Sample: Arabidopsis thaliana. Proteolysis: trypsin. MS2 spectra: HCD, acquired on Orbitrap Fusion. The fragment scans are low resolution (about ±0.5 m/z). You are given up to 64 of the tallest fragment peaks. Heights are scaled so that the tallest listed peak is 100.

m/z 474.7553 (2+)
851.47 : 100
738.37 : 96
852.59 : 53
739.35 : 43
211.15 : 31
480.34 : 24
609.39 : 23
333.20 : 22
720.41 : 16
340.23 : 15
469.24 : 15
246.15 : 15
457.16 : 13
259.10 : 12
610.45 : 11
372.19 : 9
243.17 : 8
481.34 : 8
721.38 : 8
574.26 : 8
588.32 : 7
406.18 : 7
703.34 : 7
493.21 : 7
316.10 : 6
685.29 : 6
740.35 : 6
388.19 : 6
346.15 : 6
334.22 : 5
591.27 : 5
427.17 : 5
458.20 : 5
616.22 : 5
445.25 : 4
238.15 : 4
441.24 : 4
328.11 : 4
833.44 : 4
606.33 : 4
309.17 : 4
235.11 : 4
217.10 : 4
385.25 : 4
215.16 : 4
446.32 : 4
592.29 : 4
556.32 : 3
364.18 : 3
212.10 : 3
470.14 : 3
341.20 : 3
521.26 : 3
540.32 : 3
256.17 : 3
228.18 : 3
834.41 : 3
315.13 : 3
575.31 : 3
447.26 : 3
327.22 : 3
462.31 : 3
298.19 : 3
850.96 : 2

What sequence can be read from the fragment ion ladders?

Precursor m/z 474.7553, charge 2+, neutral mass 947.496 Da.

Here is the y series, read from the C-terminus and starting from water plus a proton (19.018):
y2 246.15: +227.13 = tentatively A + R, or K/Q + V, or L/I + N, order unknown
y3 333.20: +87.05 = S
y4 480.34: +147.14 = F
y5 609.39: +129.05 = E
y6 738.37: +128.98 = E
y7 851.47: +113.10 = L/I
Interval from the last y ion to the full peptide (MH+): 97.03 = P

For the b series, read from the N-terminus and start from a proton (1.007):
b2 211.15: +210.14 = tentatively L/I + P, order unknown
b3 340.23: +129.08 = E
b4 469.24: +129.01 = E
b5 616.22: +146.98 = F
b6 703.34: +87.12 = S
Subtracting water and the last b ion from MH+: 227.15 = tentatively A + R, or K/Q + V, or L/I + N, order unknown

Reading, N- to C-terminus: PLEEFS<gap 227.13> (unresolved stretches are given as masses). L stands for leucine or isoleucine, which have the same mass.

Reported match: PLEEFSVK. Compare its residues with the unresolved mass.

The gap of 227.13 is VK, calculated 227.163.
The peptide's calculated mass is 947.496 Da.

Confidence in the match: firm, 99%
Peak annotations: 246.15 y2, 333.20 y3, 480.34 y4, 609.39 y5, 738.37 y6, 851.47 y7, 211.15 b2, 340.23 b3, 469.24 b4, 616.22 b5, 703.34 b6, 228.18 y2-H2O, 462.31 y4-H2O, 591.27 y5-H2O, 720.41 y6-H2O, 833.44 y7-H2O, 685.29 b6-H2O, 441.24 a4, 588.32 a5, 470.14 b4 13C, 481.34 y4 13C, 610.45 y5 13C, 739.35 y6 13C, 852.59 y7 13C